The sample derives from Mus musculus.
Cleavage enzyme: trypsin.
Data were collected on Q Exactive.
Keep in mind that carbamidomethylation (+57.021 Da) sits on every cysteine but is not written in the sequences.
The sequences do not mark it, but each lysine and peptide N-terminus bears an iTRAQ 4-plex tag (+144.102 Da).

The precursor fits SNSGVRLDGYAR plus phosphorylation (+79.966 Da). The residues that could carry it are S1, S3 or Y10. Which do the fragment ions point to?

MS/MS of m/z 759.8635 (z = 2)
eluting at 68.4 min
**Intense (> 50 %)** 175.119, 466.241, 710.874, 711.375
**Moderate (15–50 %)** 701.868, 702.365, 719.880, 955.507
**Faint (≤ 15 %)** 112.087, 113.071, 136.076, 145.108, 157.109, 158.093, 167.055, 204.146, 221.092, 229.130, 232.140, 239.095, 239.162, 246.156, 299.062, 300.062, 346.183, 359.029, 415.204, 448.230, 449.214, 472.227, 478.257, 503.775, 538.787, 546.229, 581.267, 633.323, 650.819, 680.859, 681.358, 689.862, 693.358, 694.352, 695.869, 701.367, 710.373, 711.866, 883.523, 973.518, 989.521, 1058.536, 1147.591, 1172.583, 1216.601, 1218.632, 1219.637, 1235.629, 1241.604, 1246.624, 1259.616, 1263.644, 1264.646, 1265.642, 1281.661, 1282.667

The fragment evidence, b1 at 232.140 and b2 at 346.183, agrees with S3 but not with S1. y4 at 466.241, y9(2+) at 503.775 and y6 at 694.352 can be explained by S3 but not by Y10. It is on S3, making the peptide SNS[Phospho]GVRLDGYAR.

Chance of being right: 99%
What each peak is: 175.119 is y1 | 246.156 is y2 | 466.241 is y4 | 581.267 is y5 | 694.352 is y6 | 503.775 is y9(2+) | 232.140 is b1 | 346.183 is b2 | 157.109 is y1-H2O | 158.093 is y1-NH3 | 229.130 is y2-NH3 | 448.230 is y4-H2O | 449.214 is y4-NH3 | 989.521 is y9-NH3 | 415.204 is b3-H3PO4 | 472.227 is b4-H3PO4 | 955.507 is b8-H3PO4 | 478.257 is b8-H3PO4(2+) | 1246.624 is b11-H3PO4 | 204.146 is a1 | 710.874 is prec-H3PO4(2+) | 221.092 is GY internal | 112.087 is immonium R-NH3 | 136.076 is immonium Y | 145.108 is whole tag | 711.375 is prec-H3PO4(2+) iso1